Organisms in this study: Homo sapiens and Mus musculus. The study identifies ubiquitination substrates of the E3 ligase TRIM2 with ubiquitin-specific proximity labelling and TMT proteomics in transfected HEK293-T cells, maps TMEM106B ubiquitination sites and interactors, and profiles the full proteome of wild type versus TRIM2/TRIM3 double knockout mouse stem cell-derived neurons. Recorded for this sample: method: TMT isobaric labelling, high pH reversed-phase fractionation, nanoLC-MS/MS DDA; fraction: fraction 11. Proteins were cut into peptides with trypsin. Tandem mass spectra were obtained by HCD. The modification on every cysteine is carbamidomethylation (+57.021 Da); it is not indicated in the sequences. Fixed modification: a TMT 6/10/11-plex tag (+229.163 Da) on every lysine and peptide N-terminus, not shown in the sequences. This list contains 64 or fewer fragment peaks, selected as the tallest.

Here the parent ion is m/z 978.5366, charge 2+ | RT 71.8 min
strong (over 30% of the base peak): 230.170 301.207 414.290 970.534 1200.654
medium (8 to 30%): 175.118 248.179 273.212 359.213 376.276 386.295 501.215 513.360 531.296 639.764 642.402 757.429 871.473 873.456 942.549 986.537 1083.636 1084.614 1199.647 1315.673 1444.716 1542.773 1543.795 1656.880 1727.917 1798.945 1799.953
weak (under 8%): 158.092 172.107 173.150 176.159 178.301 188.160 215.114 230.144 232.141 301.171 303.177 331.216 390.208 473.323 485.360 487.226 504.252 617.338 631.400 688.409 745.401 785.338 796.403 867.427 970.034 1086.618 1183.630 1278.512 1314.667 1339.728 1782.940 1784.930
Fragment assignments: y(1) +R at 175.118, y(2) +G at 232.141, y(3) +A at 303.177, y(4) +S at 390.208, y(5) +N at 504.252, y(6) +L at 617.338, y(7) +Q at 745.401, y(8) +Q at 873.456, y(9) +I at 986.537, y(11) +NV at 1199.647, y(12) +D at 1314.667, y(14) +VE at 1542.773, b(1) +A at 301.207, b(2) +I at 414.290, b(3) +V at 513.360, b(4) +E at 642.402, b(5) +D at 757.429, b(6) +N at 871.473, b(7) +V at 970.534, b(8) +I at 1083.636, b(10) +QQ at 1339.728, y(1)-17 at 158.092, y(2)-17 at 215.114, y(5)-17 at 487.226, a(1) at 273.212, a(2) at 386.295, a(3) at 485.360, a(7) at 942.549, precursor-17^2+ at 970.034, whole tag at 230.170
Match: AIVEDNVIQQLNSAGR
P(correct): 99%
Mods: only the fixed ones
Chemical formula: C80[13C]4H143N24[15N]O28
Calculated mass: 1955.0639 Da
Intensity explained: 60%
Protein: GPI ethanolamine phosphate transferase 3, catalytic subunit (Pigo, Q9JJI6)
Location: 157-172
Neutral mass: 1955.059 Da
Specificity: one end was not made by the enzyme